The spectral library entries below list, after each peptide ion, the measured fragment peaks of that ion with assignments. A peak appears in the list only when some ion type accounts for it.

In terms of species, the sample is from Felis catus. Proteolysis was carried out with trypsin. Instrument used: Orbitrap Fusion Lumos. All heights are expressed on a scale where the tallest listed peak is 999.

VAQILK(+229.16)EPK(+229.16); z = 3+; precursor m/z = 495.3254
101.071	243	imm(Q)
102.055	114	imm(E)
143.117	147	a2
171.112	146	b2
230.169	920	intact tag
299.170	246	b3
376.274	706	y1
471.310	83	y4-H2O^2+
473.326	973	y2
480.316	621	y4^2+
536.858	999	y5^2+
584.357	100	y3-H2O
584.431	83	internal ILK(+229.16)
593.400	820	y6^2+
600.387	107	internal LK(+229.16)E
602.368	115	y3
648.915	184	y7-NH3^2+
657.429	295	y7^2+
692.947	148	y8^2+
713.474	84	internal ILK(+229.16)E
Probability correct: 99%

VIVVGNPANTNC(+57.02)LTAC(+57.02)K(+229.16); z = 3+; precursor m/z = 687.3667
133.043	100	imm(C(cam))
169.097	48	internal PA
171.149	91	internal VV-CO
185.164	425	a2
199.144	72	internal VV
213.159	573	b2
230.170	467	intact tag
268.657	92	y2^2+
271.139	70	internal VGN
283.139	94	internal NPA
312.227	307	b3
369.250	50	internal IVVG
370.207	60	internal VVGN
376.275	576	y1
468.317	49	b5
498.232	52	internal PANTN
536.306	835	y2
565.333	79	b6-NH3
582.359	87	b6
607.342	720	y3
658.260	81	internal PANTNC(+57.02)
708.389	999	y4
730.863	62	y11-H2O^2+
731.357	65	y11-NH3^2+
803.464	63	y5-H2O
821.473	255	y5
963.493	56	y6-H2O
981.500	100	y6
1095.554	65	y7
Probability correct: 99%